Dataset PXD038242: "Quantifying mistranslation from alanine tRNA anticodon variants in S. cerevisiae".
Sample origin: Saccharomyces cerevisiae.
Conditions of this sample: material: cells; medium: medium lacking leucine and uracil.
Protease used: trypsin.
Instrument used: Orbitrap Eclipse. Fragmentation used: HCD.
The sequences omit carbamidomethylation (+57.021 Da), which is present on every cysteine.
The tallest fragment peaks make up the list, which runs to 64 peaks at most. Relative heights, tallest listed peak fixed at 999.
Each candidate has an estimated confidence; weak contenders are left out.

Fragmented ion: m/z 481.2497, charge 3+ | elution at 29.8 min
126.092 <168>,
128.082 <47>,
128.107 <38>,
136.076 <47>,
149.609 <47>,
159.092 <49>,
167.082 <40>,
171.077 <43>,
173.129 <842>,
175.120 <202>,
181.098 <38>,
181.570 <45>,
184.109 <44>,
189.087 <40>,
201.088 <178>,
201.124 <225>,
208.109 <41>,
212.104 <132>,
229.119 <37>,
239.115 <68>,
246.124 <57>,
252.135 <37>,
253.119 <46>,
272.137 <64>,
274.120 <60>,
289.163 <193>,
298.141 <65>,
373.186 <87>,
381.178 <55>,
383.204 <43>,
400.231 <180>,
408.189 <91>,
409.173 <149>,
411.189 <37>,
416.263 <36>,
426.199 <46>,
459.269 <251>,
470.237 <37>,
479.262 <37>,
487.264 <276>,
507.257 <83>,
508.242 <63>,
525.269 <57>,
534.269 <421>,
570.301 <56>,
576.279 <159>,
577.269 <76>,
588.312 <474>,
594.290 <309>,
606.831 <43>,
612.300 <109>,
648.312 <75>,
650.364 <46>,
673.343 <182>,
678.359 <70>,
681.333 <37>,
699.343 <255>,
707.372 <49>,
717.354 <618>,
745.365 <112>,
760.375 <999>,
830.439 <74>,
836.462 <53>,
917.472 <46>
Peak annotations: 175.12 y1 +R | 289.16 y2 +N | 459.27 y3 +K[Acetyl] | 588.31 y4 +E | 717.35 y5 +E | 830.44 y6 +I | 917.47 y7 +S | 426.20 b4 | 525.27 b5 +V | 612.30 b6 +S | 272.14 y2-NH3 | 570.30 y4-H2O | 699.34 y5-H2O | 208.11 b2-H2O | 408.19 b4-H2O | 409.17 b4-NH3 | 507.26 b5-H2O | 508.24 b5-NH3 | 594.29 b6-H2O | 707.37 b7-H2O | 298.14 internal-PAE | 126.09 imm(K(ac)-NH3)
Leading candidate: QPAEVSIEEK[Acetyl]NR
Match probability: 99%
Precursor error: +4.4 ppm
Explained intensity: 40%
Cleavages seen: 8 of 11
Protein match: Pleiotropic ABC efflux transporter of multiple drugs (PDR5, P33302)
Residues: 973-984
Neutral mass: 1440.727 Da